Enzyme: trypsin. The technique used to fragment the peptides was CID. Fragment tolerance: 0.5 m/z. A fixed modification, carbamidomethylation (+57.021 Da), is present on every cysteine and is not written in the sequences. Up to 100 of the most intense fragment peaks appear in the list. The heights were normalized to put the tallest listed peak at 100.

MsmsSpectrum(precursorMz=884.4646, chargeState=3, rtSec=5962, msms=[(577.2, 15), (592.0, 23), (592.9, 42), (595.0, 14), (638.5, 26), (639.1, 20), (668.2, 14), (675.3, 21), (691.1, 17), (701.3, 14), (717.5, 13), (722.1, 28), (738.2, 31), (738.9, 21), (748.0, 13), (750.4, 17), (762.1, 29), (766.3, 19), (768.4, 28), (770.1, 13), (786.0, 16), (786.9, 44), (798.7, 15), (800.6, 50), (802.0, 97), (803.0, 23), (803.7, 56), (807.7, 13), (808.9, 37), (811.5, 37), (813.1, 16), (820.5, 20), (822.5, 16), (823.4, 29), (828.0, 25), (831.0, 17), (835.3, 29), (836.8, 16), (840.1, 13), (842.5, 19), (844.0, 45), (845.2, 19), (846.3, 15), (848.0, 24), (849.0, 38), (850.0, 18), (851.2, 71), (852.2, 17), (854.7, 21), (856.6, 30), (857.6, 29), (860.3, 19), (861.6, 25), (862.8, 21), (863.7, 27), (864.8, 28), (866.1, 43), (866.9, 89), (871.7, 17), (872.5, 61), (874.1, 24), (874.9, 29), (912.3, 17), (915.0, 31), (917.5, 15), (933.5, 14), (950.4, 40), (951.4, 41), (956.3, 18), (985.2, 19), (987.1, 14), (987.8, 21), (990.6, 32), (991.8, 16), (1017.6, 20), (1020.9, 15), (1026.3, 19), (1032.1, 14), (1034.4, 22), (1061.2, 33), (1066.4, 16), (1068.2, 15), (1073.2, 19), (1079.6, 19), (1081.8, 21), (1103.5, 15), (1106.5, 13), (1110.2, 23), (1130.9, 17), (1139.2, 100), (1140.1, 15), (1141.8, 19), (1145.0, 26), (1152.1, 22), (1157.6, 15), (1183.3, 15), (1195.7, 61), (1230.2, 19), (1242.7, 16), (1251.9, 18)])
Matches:
- IFGFSSLAGAPNLLALEQFDNALSR - 90%
Modifications: none; Bond coverage: 10 of 24; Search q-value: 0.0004; Measured neutral mass: 2650.372 Da; Order taken from the database: I1-A8, G9-A10, P11-L13, L14-L16, D20-N21, S24-R25
Identified fragments: b13²⁺ 638.5; y6 675.3; b16²⁺ 786.9; y7 822.5; b8 823.4; y15²⁺ 851.2; y17²⁺ 915.0; b10-H2O or y8-NH3 933.5; y8 950.4; b10 951.4; b21²⁺ 1103.5; b22²⁺ 1139.2; b23²⁺ 1195.7